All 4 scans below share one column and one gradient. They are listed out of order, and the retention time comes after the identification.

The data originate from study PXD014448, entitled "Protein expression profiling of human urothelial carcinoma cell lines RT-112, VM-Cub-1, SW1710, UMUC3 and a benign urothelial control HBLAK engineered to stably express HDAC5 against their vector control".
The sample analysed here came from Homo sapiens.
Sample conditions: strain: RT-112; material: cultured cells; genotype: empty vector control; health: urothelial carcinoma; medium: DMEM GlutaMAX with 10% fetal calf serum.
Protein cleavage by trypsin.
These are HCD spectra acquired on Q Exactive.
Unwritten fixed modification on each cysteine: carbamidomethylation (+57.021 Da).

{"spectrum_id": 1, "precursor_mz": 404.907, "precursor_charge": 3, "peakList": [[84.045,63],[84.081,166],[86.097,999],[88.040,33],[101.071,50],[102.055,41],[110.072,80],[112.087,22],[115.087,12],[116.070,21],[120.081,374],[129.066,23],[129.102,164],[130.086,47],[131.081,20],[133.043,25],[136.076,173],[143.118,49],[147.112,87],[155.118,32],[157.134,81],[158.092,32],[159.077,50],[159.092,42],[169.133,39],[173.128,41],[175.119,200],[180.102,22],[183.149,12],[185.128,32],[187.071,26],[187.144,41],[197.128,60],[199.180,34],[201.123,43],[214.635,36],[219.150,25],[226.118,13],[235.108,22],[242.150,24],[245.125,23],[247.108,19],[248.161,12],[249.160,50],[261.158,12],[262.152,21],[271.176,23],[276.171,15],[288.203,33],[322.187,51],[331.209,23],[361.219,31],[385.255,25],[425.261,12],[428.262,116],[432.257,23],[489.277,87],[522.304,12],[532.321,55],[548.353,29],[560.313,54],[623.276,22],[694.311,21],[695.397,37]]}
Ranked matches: {"QLLAGGIAGAVSR": "99%"}
Fragment assignments:
ion	m/z
immonium Q-NH3	84.045
immonium L/I	86.097
a(1)	101.071
immonium R-NH3	112.087
y(1)-NH3	158.092
y(1)	175.119
b(2)	242.150
y(2)-NH3	245.125
y(2)	262.152
y(3)	361.219
y(4)	432.257
y(5)	489.277
b(6)-H2O	522.304
y(6)	560.313
RT (min): 44.5

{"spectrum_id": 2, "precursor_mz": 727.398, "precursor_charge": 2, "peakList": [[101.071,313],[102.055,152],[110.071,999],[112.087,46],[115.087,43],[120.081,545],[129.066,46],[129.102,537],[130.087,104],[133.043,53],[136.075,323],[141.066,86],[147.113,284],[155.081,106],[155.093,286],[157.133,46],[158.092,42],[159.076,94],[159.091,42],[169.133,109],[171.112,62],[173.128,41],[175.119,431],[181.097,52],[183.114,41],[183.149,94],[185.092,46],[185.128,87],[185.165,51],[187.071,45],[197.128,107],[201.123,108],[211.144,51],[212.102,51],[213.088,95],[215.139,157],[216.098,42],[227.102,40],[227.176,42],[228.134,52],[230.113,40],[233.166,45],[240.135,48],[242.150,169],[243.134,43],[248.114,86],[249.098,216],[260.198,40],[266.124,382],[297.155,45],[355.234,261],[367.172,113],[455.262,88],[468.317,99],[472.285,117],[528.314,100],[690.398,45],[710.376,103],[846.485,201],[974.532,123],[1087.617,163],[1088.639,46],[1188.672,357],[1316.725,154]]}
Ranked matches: {"HQTLQGVAFPISR": "99%"}
Fragment assignments:
ion	m/z
immonium Q	101.071
immonium H	110.071
immonium R-NH3	112.087
immonium F	120.081
y(1)-NH3	158.092
internal VA	171.112
internal IS-CO	173.128
y(1)	175.119
internal IS-H2O	183.114
internal PI-CO	183.149
internal TL-H2O	197.128
internal IS	201.123
internal PI	211.144
internal QT-H2O	212.102
internal TL	215.139
internal GVA	228.134
internal QT	230.113
internal LQ	242.150
b(2)-H2O	248.114
b(2)-NH3	249.098
b(2)	266.124
b(3)	367.172
y(4)-NH3	455.262
y(4)	472.285
y(6)	690.398
y(8)	846.485
y(9)	974.532
y(10)	1087.617
y(11)	1188.672
y(12)	1316.725
RT (min): 38.2

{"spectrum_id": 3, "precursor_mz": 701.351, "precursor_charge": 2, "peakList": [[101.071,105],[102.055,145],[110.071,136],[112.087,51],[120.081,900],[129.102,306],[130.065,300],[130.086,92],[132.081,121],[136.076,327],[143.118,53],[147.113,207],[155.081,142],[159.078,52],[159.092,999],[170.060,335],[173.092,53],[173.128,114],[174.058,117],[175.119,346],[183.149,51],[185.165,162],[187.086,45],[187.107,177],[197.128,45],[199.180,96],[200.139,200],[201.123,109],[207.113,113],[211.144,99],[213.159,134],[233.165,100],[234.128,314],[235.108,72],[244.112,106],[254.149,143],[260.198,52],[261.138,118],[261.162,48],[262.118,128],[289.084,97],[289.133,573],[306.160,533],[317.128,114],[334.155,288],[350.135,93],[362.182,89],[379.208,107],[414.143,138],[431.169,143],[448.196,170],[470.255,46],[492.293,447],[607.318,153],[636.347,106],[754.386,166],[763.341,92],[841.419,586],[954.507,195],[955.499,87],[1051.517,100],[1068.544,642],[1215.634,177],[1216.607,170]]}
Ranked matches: {"WFNISFDIFGR": "99%"}
Fragment assignments:
ion	m/z
immonium R-NH3	112.087
immonium F	120.081
immonium W	159.092
internal IS-CO	173.128
y(1)	175.119
internal IS	201.123
internal SF-CO	207.113
internal IF-CO	233.165
internal SF	235.108
internal IF	261.162
internal FN	262.118
a(2)	306.160
b(2)	334.155
internal SFD	350.135
y(3)-NH3	362.182
y(3)	379.208
b(3)-NH3	431.169
b(3)	448.196
y(4)	492.293
y(5)	607.318
y(6)	754.386
y(7)	841.419
y(8)	954.507
y(9)-NH3	1051.517
y(9)	1068.544
RT (min): 119.8

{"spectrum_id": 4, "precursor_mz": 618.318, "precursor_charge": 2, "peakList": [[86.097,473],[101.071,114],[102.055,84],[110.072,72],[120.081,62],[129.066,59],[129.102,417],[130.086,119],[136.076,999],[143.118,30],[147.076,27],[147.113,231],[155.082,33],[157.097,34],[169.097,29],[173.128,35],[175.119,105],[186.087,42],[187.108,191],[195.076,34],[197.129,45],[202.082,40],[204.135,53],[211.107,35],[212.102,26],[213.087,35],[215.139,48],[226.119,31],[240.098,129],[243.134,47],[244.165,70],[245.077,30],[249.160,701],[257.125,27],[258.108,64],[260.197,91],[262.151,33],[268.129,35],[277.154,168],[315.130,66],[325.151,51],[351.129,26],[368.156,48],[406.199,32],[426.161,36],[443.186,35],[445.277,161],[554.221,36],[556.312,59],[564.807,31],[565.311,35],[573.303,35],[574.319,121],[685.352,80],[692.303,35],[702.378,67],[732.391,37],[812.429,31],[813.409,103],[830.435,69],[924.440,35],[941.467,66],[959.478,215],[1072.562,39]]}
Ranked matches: {"YLEQQEGQLK": "99%"}
Fragment assignments:
ion	m/z
immonium L/I	86.097
immonium Q	101.071
immonium E	102.055
y(1)-H2O	129.102
y(1)-NH3	130.086
immonium Y	136.076
y(1)	147.113
internal GQ	186.087
internal LE-CO	215.139
internal EQ-H2O	240.098
internal LE	243.134
a(2)	249.160
internal QQ	257.125
internal EQ	258.108
y(2)	260.197
b(2)	277.154
internal QEG	315.130
b(3)	406.199
internal QQEG	443.186
y(4)	445.277
y(5)-H2O	556.312
y(5)	574.319
y(6)-NH3	685.352
y(6)	702.378
y(7)-H2O	812.429
y(7)-NH3	813.409
y(7)	830.435
y(8)-H2O	941.467
y(8)	959.478
y(9)	1072.562
RT (min): 21.0